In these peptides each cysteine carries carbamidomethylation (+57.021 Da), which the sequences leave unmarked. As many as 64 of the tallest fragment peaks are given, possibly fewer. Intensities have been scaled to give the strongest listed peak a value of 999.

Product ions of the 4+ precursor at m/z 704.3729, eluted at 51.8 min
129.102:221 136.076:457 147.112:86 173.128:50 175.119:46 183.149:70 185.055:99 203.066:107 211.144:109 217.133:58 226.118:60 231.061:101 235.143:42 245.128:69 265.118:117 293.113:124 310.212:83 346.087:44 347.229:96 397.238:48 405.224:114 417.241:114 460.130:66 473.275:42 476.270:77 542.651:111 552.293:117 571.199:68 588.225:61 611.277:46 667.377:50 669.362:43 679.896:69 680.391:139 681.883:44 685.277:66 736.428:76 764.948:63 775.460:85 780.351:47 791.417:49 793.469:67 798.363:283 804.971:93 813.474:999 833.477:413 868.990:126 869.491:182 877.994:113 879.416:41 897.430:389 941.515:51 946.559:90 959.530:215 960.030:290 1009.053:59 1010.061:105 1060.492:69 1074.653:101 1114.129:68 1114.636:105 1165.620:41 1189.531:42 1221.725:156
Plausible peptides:
  DDDNKPLVYEPGLHFKIPFIETVK 99%
Chemical formula: C132H200N30O38 | Precursor error: -0.5 ppm | Cleavages seen: 19 of 23 | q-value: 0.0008 | Taxon: Escherichia coli | Precursor neutral mass: 2813.462 Da | Stretches of unproven order: G12-L13, F19-I20, T22-V23
Fragment assignments:
129.102 221 y1-H2O+
136.076 457 imm(Y)
147.112 86 y1+
173.128 50 ?
175.119 46 ?
183.149 70 int(PL-CO)
185.055 99 ?
203.066 107 a2+
211.144 109 int(PL)
217.133 58 int(PF-CO)
226.118 60 ?
231.061 101 b2+
235.143 42 ?
245.128 69 int(PF)
265.118 117 int(YE-CO)
293.113 124 int(YE)
310.212 83 int(PLV)
346.087 44 b3+
347.229 96 y3+
397.238 48 ?
405.224 114 int(PGLH)
417.241 114 y7++
460.130 66 b4+
473.275 42 int(PLVY)
476.270 77 y4+
542.651 111 y14+++
552.293 117 int(PGLHF)
571.199 68 b5-NH3+
588.225 61 b5+
611.277 46 ?
667.377 50 ?
669.362 43 ?
679.896 69 y11++
680.391 139 int(PGLHFK)
681.883 44 ?
685.277 66 b6+
736.428 76 y6+
764.948 63 y13++
775.460 85 ?
780.351 47 b7-H2O+
791.417 49 ?
793.469 67 ?
798.363 283 b7+
804.971 93 ?
813.474 999 y14++
833.477 413 y7+
868.990 126 y15-H2O++
869.491 182 y15-H2O++ M+1
877.994 113 y15++
879.416 41 b8-H2O+
897.430 389 b8+
941.515 51 ?
946.559 90 y8+
959.530 215 y16++
960.030 290 y16++ M+1
1009.053 59 y17++
1010.061 105 ?
1060.492 69 b9+
1074.653 101 y9+
1114.129 68 y19++
1114.636 105 y19++ M+1
1165.620 41 ?
1189.531 42 b10+
1221.725 156 y10+

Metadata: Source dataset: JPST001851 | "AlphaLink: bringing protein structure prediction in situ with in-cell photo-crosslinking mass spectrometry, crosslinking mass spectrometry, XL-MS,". The sample originates from Escherichia coli. Recorded for this sample: run type: fraction series; strain: K12; material: cells; treatment: photo-leucine labelling and in-cell UV crosslinking; dose: 0.75 mM photo-leucine; time: 22 h growth; medium: M9 minimal medium with 0.2% glucose; extract: membrane fraction, crosslinked peptides enriched by SCX and SEC; fraction: SCX20_SEC6. Digestion: trypsin. Tandem mass spectra were obtained on Orbitrap Fusion Lumos.